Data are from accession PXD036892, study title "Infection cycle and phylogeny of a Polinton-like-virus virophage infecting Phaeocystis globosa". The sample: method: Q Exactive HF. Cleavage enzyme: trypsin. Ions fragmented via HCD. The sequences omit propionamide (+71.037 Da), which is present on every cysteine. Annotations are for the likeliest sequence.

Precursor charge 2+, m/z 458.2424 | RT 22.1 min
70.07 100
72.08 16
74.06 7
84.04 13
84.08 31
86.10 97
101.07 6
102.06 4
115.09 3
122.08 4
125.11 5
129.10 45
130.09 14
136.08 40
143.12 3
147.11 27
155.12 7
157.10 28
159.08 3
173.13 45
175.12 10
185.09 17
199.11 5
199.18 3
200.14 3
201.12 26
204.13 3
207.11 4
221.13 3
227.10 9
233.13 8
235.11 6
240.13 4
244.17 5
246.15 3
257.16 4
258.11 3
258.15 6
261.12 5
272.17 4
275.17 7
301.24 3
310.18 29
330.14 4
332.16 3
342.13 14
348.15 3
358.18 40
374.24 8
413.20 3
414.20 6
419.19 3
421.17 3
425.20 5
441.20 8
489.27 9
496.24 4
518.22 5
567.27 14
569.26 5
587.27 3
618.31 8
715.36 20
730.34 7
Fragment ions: 70.07 imm P | 72.08 imm V | 84.04 imm E-H2O | 84.08 imm K-NH3 | 86.10 imm L/I | 101.07 imm Q | 102.06 imm E | 129.10 y1-H2O | 130.09 y1-NH3 | 147.11 y1 | 157.10 internal SP-CO | 173.13 a2 | 185.09 internal SP | 199.11 internal PE-CO | 201.12 b2 | 227.10 internal PE | 257.16 y2-H2O | 258.15 y2-NH3 | 275.17 y2 | 342.13 internal PED | 358.18 y6^2 | 374.24 y3 | 441.20 internal PEDV | 489.27 y4 | 569.26 internal PEDVQ | 618.31 y5 | 715.36 y6
Proposed peptide: LSPEDVQK
Confidence in the match: very strong
Calculated mass: 914.4709 Da
Precursor mass error: -0.7 ppm
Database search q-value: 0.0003
Neutral mass: 914.470 Da
Order not shown by the fragments: L1-S2